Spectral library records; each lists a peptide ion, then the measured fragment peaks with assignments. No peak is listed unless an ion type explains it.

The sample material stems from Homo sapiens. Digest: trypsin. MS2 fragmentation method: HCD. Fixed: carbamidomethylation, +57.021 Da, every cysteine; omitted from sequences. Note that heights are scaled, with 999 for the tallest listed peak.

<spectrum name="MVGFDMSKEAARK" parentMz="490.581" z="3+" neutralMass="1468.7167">
<mass_to_charge>102.056 104.053 120.081 129.102 130.086 147.113 177.103 203.121 205.098 216.135 231.116 320.125 374.250 445.288 460.753 518.267 574.330 591.798 611.307 611.805 620.311 669.845 702.426 789.458 920.499 1035.522</mass_to_charge>
<I>69 411 444 673 264 401 218 999 126 56 120 264 47 127 149 143 224 67 85 86 753 230 99 210 64 78</I>
<ion>"immonium E" "immonium M" "immonium F" "y1-H2O" "y1-NH3" "y1" "int. GF-CO" "a2" "int. GF" "int. SK" "b2" "int. GFD" "y3" "y4" "y8^2+" "y9^2+" "y5" "y10^2+" "y11-H2O^2+" "y11-H2O^2+ isotope" "y11^2+" "y12^2+" "y6" "y7" "y8" "y9"</ion>
</spectrum>
Confidence in the match: confident

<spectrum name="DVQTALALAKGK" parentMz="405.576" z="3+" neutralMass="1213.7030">
<mass_to_charge>101.071 129.102 130.086 145.097 147.113 157.134 173.092 185.128 186.123 187.108 200.139 202.120 204.134 212.103 215.103 230.114 256.165 286.177 294.199 314.220 332.230 350.739 357.215 403.266 491.806 492.303 516.351 587.388 700.473 771.508</mass_to_charge>
<I>91 418 119 105 149 98 86 87 44 999 93 35 160 59 106 47 42 27 34 26 91 44 28 173 130 134 158 251 99 49</I>
<ion>"immonium Q" "y1-H2O" "y1-NH3" "int. TA-CO" "y1" "int. AL-CO" "int. TA" "int. AL" "y2-H2O" "a2" "int. AK" "int. QT-CO" "y2" "int. QT-H2O" "b2" "int. QT" "int. ALA" "int. TAL" "y6^2+" "y3-H2O" "y3" "y7^2+" "int. TALA" "y4" "y10-H2O^2+" "y10-NH3^2+" "y5" "y6" "y7" "y8"</ion>
</spectrum>
Confidence in the match: confident